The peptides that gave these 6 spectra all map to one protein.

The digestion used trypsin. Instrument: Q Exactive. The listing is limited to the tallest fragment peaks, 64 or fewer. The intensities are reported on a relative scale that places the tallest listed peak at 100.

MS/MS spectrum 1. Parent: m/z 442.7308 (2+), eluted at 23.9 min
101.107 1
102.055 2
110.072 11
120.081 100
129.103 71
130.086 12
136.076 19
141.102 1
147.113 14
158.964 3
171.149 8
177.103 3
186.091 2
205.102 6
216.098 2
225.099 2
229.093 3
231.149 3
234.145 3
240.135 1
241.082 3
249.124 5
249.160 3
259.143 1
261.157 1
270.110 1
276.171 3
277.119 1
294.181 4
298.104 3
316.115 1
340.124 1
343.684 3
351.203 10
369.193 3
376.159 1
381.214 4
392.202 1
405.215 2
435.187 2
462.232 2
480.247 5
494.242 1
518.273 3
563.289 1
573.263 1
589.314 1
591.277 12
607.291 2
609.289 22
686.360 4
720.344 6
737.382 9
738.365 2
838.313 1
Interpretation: FKEEGFK
How sure: 0.99
Ion assignments:
101.107 1 [Imm-K]
102.055 2 [Imm-E]
110.072 11 [?]
120.081 100 [Imm-F]
129.103 71 [y1-H2O+]
130.086 12 [y1-NH3+]
136.076 19 [?]
141.102 1 [?]
147.113 14 [y1+]
158.964 3 [?]
171.149 8 [?]
177.103 3 [?]
186.091 2 [?]
205.102 6 [?]
216.098 2 [?]
225.099 2 [?]
229.093 3 [?]
231.149 3 [?]
234.145 3 [?]
240.135 1 [?]
241.082 3 [?]
249.124 5 [?]
249.160 3 [?]
259.143 1 [b2-NH3+]
261.157 1 [?]
270.110 1 [?]
276.171 3 [b2+]
277.119 1 [?]
294.181 4 [y2+]
298.104 3 [EEG-H2O internal]
316.115 1 [EEG internal]
340.124 1 [?]
343.684 3 [?]
351.203 10 [y3+]
369.193 3 [y6++]
376.159 1 [?]
381.214 4 [?]
392.202 1 [?]
405.215 2 [b3+]
435.187 2 [?]
462.232 2 [y4-H2O+]
480.247 5 [y4+]
494.242 1 [?]
518.273 3 [?]
563.289 1 [?]
573.263 1 [b5-H2O+]
589.314 1 [?]
591.277 12 [b5+]
607.291 2 [?]
609.289 22 [y5+]
686.360 4 [?]
720.344 6 [b6-H2O+]
737.382 9 [y6+]
738.365 2 [?]
838.313 1 [?]
Probably co-isolated: VVPAHSFK (2+), giving y3+ 381.214, y4+ 518.273, y5+ 589.314, y6+ 686.360

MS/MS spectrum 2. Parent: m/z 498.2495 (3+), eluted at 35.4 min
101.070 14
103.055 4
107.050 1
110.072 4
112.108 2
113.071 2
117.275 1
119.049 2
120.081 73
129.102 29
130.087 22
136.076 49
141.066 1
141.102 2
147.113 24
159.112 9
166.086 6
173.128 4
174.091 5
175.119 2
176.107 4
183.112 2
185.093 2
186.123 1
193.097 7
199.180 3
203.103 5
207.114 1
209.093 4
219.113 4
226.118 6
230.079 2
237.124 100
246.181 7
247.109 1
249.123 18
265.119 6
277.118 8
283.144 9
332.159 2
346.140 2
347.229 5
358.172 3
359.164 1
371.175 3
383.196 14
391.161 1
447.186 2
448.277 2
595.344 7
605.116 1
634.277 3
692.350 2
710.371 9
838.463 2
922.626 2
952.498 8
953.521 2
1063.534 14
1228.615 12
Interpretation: TYFENKDFTTVK
How sure: 0.99
Ion assignments:
101.070 14 [?]
103.055 4 [?]
107.050 1 [?]
110.072 4 [?]
112.108 2 [?]
113.071 2 [?]
117.275 1 [?]
119.049 2 [?]
120.081 73 [Imm-F]
129.102 29 [y1-H2O+]
130.087 22 [y1-NH3+]
136.076 49 [Imm-Y]
141.066 1 [?]
141.102 2 [?]
147.113 24 [y1+]
159.112 9 [?]
166.086 6 [?]
173.128 4 [?]
174.091 5 [?]
175.119 2 [?]
176.107 4 [?]
183.112 2 [?]
185.093 2 [TT-H2O internal]
186.123 1 [?]
193.097 7 [?]
199.180 3 [?]
203.103 5 [TT internal]
207.114 1 [?]
209.093 4 [?]
219.113 4 [?]
226.118 6 [?]
230.079 2 [?]
237.124 100 [a2+]
246.181 7 [y2+]
247.109 1 [b2-H2O+]
249.123 18 [FT internal]
265.119 6 [b2+]
277.118 8 [FE internal]
283.144 9 [?]
332.159 2 [?]
346.140 2 [?]
347.229 5 [y3+]
358.172 3 [NKD internal]
359.164 1 [?]
371.175 3 [?]
383.196 14 [?]
391.161 1 [FEN internal]
447.186 2 [?]
448.277 2 [y4+]
595.344 7 [y5+]
605.116 1 [?]
634.277 3 [?]
692.350 2 [?]
710.371 9 [y6+]
838.463 2 [y7+]
922.626 2 [?]
952.498 8 [y8+]
953.521 2 [?]
1063.534 14 [y9-H2O+]
1228.615 12 [y10+]

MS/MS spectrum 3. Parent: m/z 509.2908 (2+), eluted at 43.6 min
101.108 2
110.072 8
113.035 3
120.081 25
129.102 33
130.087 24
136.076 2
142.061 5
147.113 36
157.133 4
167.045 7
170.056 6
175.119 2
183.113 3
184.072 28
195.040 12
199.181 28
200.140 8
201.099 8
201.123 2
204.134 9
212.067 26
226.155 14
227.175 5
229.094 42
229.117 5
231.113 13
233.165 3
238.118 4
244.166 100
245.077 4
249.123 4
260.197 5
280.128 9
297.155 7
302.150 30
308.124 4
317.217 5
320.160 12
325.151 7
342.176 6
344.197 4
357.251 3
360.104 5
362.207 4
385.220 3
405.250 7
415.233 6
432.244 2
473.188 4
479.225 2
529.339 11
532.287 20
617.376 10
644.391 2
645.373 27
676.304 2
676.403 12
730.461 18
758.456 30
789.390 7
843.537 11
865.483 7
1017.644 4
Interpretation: NNIFTAIPK
How sure: 0.99
Ion assignments:
101.108 2 [Imm-K]
110.072 8 [?]
113.035 3 [?]
120.081 25 [Imm-F]
129.102 33 [y1-H2O+]
130.087 24 [y1-NH3+]
136.076 2 [?]
142.061 5 [?]
147.113 36 [y1+]
157.133 4 [?]
167.045 7 [?]
170.056 6 [?]
175.119 2 [?]
183.113 3 [?]
184.072 28 [?]
195.040 12 [?]
199.181 28 [?]
200.140 8 [?]
201.099 8 [a2+]
201.123 2 [?]
204.134 9 [?]
212.067 26 [b2-NH3+]
226.155 14 [y2-H2O+]
227.175 5 [?]
229.094 42 [b2+]
229.117 5 [?]
231.113 13 [?]
233.165 3 [?]
238.118 4 [?]
244.166 100 [y2+]
245.077 4 [?]
249.123 4 [?]
260.197 5 [?]
280.128 9 [?]
297.155 7 [?]
302.150 30 [FTA-H2O internal]
308.124 4 [?]
317.217 5 [?]
320.160 12 [FTA internal]
325.151 7 [b3-NH3+]
342.176 6 [b3+]
344.197 4 [IFT-H2O internal]
357.251 3 [y3+]
360.104 5 [?]
362.207 4 [IFT internal]
385.220 3 [?]
405.250 7 [?]
415.233 6 [?]
432.244 2 [?]
473.188 4 [?]
479.225 2 [?]
529.339 11 [y5+]
532.287 20 [?]
617.376 10 [?]
644.391 2 [?]
645.373 27 [?]
676.304 2 [?]
676.403 12 [y6+]
730.461 18 [?]
758.456 30 [?]
789.390 7 [?]
843.537 11 [?]
865.483 7 [?]
1017.644 4 [?]

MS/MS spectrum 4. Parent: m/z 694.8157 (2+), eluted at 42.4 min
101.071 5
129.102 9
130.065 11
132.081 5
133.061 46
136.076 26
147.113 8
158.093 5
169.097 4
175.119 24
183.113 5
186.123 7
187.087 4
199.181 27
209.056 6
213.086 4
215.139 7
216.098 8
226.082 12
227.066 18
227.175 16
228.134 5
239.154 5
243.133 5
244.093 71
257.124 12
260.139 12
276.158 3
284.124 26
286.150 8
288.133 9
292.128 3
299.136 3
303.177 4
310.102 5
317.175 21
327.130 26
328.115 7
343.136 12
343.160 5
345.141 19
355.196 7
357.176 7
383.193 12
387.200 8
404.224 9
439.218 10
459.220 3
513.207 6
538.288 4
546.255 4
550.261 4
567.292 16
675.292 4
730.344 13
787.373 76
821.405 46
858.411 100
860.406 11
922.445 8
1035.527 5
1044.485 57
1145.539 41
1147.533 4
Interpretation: DQTWAGYYTQR
How sure: 0.99
Ion assignments:
101.071 5 [Imm-Q]
129.102 9 [?]
130.065 11 [?]
132.081 5 [?]
133.061 46 [?]
136.076 26 [Imm-Y]
147.113 8 [?]
158.093 5 [y1-NH3+]
169.097 4 [?]
175.119 24 [y1+]
183.113 5 [?]
186.123 7 [?]
187.087 4 [?]
199.181 27 [?]
209.056 6 [?]
213.086 4 [?]
215.139 7 [?]
216.098 8 [a2+]
226.082 12 [b2-H2O+]
227.066 18 [b2-NH3+]
227.175 16 [?]
228.134 5 [?]
239.154 5 [?]
243.133 5 [?]
244.093 71 [b2+]
257.124 12 [?]
260.139 12 [TW-CO internal]
276.158 3 [?]
284.124 26 [?]
286.150 8 [y2-NH3+]
288.133 9 [TW internal]
292.128 3 [AGY internal]
299.136 3 [?]
303.177 4 [y2+]
310.102 5 [?]
317.175 21 [?]
327.130 26 [b3-H2O+]
328.115 7 [b3-NH3+]
343.136 12 [?]
343.160 5 [?]
345.141 19 [b3+]
355.196 7 [?]
357.176 7 [?]
383.193 12 [?]
387.200 8 [y3-NH3+]
404.224 9 [y3+]
439.218 10 [?]
459.220 3 [?]
513.207 6 [b4-H2O+]
538.288 4 [?]
546.255 4 [?]
550.261 4 [y4-NH3+]
567.292 16 [y4+]
675.292 4 [?]
730.344 13 [?]
787.373 76 [y6+]
821.405 46 [?]
858.411 100 [y7+]
860.406 11 [?]
922.445 8 [?]
1035.527 5 [?]
1044.485 57 [y8+]
1145.539 41 [y9+]
1147.533 4 [?]

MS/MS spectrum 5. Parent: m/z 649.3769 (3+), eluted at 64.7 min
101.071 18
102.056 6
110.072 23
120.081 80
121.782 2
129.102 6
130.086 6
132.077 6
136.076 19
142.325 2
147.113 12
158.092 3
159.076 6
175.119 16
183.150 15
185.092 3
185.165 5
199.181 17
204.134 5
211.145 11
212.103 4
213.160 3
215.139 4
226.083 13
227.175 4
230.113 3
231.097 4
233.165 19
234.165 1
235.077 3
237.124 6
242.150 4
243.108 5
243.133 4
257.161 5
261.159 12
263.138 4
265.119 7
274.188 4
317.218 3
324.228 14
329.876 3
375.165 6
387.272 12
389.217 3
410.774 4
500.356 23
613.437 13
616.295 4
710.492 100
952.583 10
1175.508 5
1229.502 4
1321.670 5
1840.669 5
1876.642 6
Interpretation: FLQTYVLENQPIIIVR
How sure: 0.99
Ion assignments:
101.071 18 [Imm-Q]
102.056 6 [Imm-E]
110.072 23 [?]
120.081 80 [Imm-F]
121.782 2 [?]
129.102 6 [?]
130.086 6 [?]
132.077 6 [?]
136.076 19 [Imm-Y]
142.325 2 [?]
147.113 12 [?]
158.092 3 [y1-NH3+]
159.076 6 [?]
175.119 16 [y1+]
183.150 15 [PI-CO internal]
185.092 3 [?]
185.165 5 [VL-CO internal]
199.181 17 [II-CO internal]
204.134 5 [?]
211.145 11 [PI internal]
212.103 4 [QT-H2O internal]
213.160 3 [VL internal]
215.139 4 [LE-CO internal]
226.083 13 [?]
227.175 4 [II internal]
230.113 3 [QT internal]
231.097 4 [?]
233.165 19 [a2+]
234.165 1 [?]
235.077 3 [?]
237.124 6 [TY-CO internal]
242.150 4 [LQ internal]
243.108 5 [NQ internal]
243.133 4 [LE internal]
257.161 5 [y2-NH3+]
261.159 12 [b2+]
263.138 4 [YV internal]
265.119 7 [TY internal]
274.188 4 [y2+]
317.218 3 [?]
324.228 14 [PII internal]
329.876 3 [?]
375.165 6 [?]
387.272 12 [y3+]
389.217 3 [b3+]
410.774 4 [?]
500.356 23 [y4+]
613.437 13 [y5+]
616.295 4 [?]
710.492 100 [y6+]
952.583 10 [y8+]
1175.508 5 [?]
1229.502 4 [?]
1321.670 5 [?]
1840.669 5 [?]
1876.642 6 [?]

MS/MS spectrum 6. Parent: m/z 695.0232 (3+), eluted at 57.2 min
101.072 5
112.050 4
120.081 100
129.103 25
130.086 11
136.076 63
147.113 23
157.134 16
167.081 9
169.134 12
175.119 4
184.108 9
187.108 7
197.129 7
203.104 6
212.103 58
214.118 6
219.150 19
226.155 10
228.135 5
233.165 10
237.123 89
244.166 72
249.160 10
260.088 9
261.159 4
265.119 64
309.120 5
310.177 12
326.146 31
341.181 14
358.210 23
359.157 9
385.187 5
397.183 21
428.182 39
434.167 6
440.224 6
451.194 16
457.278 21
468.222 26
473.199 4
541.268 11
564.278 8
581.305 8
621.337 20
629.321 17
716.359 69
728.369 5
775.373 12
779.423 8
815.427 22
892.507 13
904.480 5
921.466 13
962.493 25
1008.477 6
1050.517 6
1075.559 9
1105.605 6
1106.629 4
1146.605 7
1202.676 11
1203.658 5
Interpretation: TYYIPNNAAIFVSGDVNPK
How sure: 0.99
Ion assignments:
101.072 5 [?]
112.050 4 [?]
120.081 100 [Imm-F]
129.103 25 [y1-H2O+]
130.086 11 [y1-NH3+]
136.076 63 [Imm-Y]
147.113 23 [y1+]
157.134 16 [?]
167.081 9 [?]
169.134 12 [?]
175.119 4 [?]
184.108 9 [PN-CO internal]
187.108 7 [VS internal]
197.129 7 [?]
203.104 6 [?]
212.103 58 [PN internal]
214.118 6 [VN internal]
219.150 19 [?]
226.155 10 [y2-H2O+]
228.135 5 [?]
233.165 10 [IF-CO internal]
237.123 89 [a2+]
244.166 72 [y2+]
249.160 10 [?]
260.088 9 [SGD internal]
261.159 4 [IF internal]
265.119 64 [b2+]
309.120 5 [?]
310.177 12 [?]
326.146 31 [PNN internal]
341.181 14 [y3-NH3+]
358.210 23 [y3+]
359.157 9 [VSGD internal]
385.187 5 [?]
397.183 21 [PNNA internal]
428.182 39 [b3+]
434.167 6 [?]
440.224 6 [?]
451.194 16 [?]
457.278 21 [y4+]
468.222 26 [PNNAA internal]
473.199 4 [?]
541.268 11 [b4+]
564.278 8 [?]
581.305 8 [PNNAAI internal]
621.337 20 [?]
629.321 17 [y6+]
716.359 69 [y7+]
728.369 5 [?]
775.373 12 [?]
779.423 8 [?]
815.427 22 [y8+]
892.507 13 [?]
904.480 5 [?]
921.466 13 [?]
962.493 25 [y9+]
1008.477 6 [b9+]
1050.517 6 [?]
1075.559 9 [?]
1105.605 6 [?]
1106.629 4 [?]
1146.605 7 [y11+]
1202.676 11 [?]
1203.658 5 [?]

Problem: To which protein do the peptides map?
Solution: Peptidase M16 domain-containing protein (TPE_0593, S6A825, Treponema pedis).

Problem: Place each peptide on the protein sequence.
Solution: TYYIPNNAAIFVSGDVNPK (211-229), NNIFTAIPK (316-324), DQTWAGYYTQR (329-339), TYFENKDFTTVK (381-392), FLQTYVLENQPIIIVR (443-458), FKEEGFK (471-477).

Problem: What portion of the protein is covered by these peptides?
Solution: Covered: 74 of 491 residues = 15%.